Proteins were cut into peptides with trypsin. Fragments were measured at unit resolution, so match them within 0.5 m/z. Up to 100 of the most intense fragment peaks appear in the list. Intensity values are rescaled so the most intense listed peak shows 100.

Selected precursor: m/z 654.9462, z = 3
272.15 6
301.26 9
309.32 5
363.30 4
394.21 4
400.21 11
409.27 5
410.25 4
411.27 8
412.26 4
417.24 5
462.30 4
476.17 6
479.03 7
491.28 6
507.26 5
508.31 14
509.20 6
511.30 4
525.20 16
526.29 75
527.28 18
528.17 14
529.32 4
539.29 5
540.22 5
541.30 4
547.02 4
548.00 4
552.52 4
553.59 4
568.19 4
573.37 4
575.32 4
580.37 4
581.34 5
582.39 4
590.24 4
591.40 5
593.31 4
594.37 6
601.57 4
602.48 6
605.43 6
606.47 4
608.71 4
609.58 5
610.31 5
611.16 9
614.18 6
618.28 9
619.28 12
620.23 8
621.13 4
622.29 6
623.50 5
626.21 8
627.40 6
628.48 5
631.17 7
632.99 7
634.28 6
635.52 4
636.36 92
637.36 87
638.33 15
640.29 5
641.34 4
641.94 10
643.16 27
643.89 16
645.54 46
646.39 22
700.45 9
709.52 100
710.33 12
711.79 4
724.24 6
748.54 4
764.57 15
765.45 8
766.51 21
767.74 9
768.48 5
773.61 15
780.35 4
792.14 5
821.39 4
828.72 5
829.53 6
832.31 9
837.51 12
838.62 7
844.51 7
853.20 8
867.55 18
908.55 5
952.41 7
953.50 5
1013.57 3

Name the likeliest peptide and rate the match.
EC(+57.02)QQPHTSSSGC(+57.02)QLESK (confidence 0.95)

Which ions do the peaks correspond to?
{"y3": 363.30, "y7": 821.39, "y7^2": 411.27, "y13^2": 709.52, "y14^2": 773.61, "y15^2": 837.51, "b5": 643.16, "b6": 780.35, "y13-H2O^2": 700.45, "b3-H2O": 400.21, "y6 or y14-H2O^2": 764.57}